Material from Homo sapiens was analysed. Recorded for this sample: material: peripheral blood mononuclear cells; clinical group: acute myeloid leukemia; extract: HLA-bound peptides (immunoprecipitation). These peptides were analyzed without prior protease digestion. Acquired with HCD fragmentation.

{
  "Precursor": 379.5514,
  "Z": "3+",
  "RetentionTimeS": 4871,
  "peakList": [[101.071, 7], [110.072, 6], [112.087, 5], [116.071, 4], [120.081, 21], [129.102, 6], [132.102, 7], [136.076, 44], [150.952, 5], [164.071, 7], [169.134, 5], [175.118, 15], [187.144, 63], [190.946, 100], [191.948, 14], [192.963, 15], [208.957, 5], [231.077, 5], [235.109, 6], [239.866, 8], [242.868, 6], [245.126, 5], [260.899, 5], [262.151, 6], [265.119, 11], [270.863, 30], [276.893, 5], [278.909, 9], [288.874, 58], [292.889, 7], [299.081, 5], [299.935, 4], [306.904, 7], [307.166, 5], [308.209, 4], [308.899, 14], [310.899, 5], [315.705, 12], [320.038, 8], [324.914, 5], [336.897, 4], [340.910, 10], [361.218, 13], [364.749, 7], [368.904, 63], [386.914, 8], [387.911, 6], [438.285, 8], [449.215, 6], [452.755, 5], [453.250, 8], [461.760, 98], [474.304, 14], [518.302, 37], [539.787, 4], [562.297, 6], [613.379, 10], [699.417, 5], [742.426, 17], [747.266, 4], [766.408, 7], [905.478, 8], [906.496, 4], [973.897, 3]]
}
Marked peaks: 175.118 (y1), 262.151 (y2), 361.218 (y3), 474.304 (y4), 315.705 (y5 2+), 461.760 (y7 2+), 518.302 (y8 2+), 245.126 (y2-NH3), 613.379 (y5-NH3), 742.426 (y6-NH3), 905.478 (y7-NH3), 452.755 (y7-H2O 2+), 453.250 (y7-NH3 2+), 187.144 (a2), 449.215 (int YER), 562.297 (int LYER), 112.087 (immonium R-NH3), 136.076 (immonium Y)
Call: TLYERIVSR
Certainty: almost certain, 99%
Next best: none found
Calculated monoisotopic mass: 1135.6350 Da
Mass error: -2.3 ppm
Explained intensity: 41%
Protein's organism: Homo sapiens
Precursor neutral mass: 1135.632 Da
Order taken from the database: Y3-E4